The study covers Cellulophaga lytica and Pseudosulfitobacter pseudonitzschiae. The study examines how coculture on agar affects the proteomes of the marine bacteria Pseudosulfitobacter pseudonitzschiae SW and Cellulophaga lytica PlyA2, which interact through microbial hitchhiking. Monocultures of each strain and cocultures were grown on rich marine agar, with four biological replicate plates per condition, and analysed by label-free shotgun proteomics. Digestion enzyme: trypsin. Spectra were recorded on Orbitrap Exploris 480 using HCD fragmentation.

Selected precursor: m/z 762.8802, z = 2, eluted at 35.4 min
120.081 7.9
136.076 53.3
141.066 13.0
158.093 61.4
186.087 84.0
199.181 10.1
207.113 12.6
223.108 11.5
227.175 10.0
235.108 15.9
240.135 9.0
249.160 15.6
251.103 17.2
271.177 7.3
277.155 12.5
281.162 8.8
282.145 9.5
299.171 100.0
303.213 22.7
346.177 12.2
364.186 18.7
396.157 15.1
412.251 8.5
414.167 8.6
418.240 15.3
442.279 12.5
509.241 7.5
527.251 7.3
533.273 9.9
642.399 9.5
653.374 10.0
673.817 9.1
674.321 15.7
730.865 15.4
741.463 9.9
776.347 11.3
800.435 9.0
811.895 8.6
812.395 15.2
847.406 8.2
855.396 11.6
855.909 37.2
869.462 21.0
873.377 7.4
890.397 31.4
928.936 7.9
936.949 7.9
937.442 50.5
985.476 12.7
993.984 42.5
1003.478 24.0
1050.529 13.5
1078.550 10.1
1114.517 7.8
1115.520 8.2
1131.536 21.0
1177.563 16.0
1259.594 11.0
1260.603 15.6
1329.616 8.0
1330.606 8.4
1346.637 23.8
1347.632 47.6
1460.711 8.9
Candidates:
1. YAIDDFFLQQHK: 0.90
PTMs: none | Share of listed intensity explained: 12% | Cleavages seen: 5 of 11 | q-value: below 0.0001 | Taxon: Cellulophaga lytica
Fragment ions: {"F immonium": 120.081, "Y immonium": 136.076, "a2": 207.113, "b2": 235.108, "y5": 653.374, "y6": 800.435, "b8": 985.476, "y9": 1177.563}
Probable second peptide in the scan: NAILYSYLSQQLNNEDDRK/3 at m/z 762.05, with b2 186.087, b3 299.171, y2 303.213, y3 418.240, y7 890.397, y8 1003.478, y9 1131.536, y10 1259.594, y11 1346.637